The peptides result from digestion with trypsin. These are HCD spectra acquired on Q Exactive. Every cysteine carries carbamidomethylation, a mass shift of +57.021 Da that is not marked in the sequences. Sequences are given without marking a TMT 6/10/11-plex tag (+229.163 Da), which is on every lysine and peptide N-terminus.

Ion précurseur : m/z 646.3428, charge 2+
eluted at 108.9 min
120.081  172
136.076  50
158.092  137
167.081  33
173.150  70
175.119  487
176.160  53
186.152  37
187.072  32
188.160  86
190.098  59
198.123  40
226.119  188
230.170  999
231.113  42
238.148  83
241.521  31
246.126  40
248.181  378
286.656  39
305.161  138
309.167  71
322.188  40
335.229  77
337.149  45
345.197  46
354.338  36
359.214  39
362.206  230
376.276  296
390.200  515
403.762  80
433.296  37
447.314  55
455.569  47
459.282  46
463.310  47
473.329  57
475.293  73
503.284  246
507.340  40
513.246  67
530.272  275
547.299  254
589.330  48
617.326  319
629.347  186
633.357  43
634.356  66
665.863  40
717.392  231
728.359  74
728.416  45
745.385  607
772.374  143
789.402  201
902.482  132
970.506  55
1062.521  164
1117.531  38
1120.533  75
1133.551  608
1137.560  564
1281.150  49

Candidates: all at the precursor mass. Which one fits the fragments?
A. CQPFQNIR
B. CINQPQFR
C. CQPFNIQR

B

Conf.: 0.99
Fragment ions: imm. F at 120.081; y1-17 at 158.092; y1 at 175.119; internal QP-28 at 198.123; internal QP at 226.119; tag ion at 230.170; y2-17 at 305.161; y2 at 322.188; a1 at 362.206; b1 at 390.200; a2 at 475.293; b2 at 503.284; y4-17 at 530.272; y4 at 547.299; a3 at 589.330; b3 at 617.326; a4 at 717.392; b4-17 at 728.359; b4 at 745.385; y6-17 at 772.374; y6 at 789.402; y7 at 902.482; b6 at 970.506